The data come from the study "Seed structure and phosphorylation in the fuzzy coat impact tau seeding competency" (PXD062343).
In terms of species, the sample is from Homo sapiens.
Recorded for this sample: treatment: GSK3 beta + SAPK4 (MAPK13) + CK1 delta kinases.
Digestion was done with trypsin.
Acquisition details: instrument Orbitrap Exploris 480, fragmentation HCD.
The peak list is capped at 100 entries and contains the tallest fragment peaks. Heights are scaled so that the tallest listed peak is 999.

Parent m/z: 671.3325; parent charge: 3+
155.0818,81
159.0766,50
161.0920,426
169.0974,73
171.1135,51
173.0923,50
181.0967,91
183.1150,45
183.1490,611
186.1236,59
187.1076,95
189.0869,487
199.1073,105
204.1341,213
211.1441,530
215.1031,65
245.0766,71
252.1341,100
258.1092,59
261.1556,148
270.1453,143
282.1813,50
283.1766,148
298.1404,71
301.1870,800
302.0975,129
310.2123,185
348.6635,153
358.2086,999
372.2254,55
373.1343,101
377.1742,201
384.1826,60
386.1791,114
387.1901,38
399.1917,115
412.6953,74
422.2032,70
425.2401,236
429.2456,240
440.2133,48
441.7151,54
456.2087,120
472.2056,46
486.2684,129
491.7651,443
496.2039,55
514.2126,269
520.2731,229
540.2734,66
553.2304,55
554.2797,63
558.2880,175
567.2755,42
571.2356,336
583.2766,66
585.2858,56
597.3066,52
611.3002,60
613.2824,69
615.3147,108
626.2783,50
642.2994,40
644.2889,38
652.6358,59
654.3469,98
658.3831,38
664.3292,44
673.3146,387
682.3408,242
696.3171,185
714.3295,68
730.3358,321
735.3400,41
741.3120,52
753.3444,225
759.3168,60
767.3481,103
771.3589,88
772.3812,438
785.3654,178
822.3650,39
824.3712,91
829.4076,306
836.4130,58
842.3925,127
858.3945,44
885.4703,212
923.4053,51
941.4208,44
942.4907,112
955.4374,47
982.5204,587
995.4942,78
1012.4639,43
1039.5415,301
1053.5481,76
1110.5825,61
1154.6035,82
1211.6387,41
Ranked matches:
#1 STPTAE(cam)DVTAPLVDEGAPGK - 75%
Precursor neutral mass: 2010.976 Da
Peak identities: 204.1341 is y2, 301.1870 is y3, 372.2254 is y4, 429.2456 is y5, 558.2880 is y6, 673.3146 is y7, 772.3812 is y8, 885.4703 is y9, 982.5204 is y10, 491.7651 is y10^2+, 1053.5481 is y11, 1154.6035 is y12, 189.0869 is b2, 387.1901 is b4, 644.2889 is b6, 759.3168 is b7, 186.1236 is y2-H2O, 187.1076 is y2-NH3, 283.1766 is y3-H2O, 540.2734 is y6-H2O, 440.2133 is b5-H2O, 626.2783 is b6-H2O, 741.3120 is b7-H2O, 941.4208 is b9-H2O, 1012.4639 is b10-H2O, 161.0920 is a2, 252.1341 is PTA-H2O internal, 258.1092 is EGA internal, 270.1453 is PTA internal, 282.1813 is APL internal, 302.0975 is DEG internal, 310.2123 is PLV internal, 373.1343 is AE(cam)D internal, 425.2401 is PLVD internal, 456.2087 is PTAE(cam) internal, 472.2056 is AE(cam)DV internal, 554.2797 is PLVDE internal, 571.2356 is PTAE(cam)D internal, 611.3002 is PLVDEG internal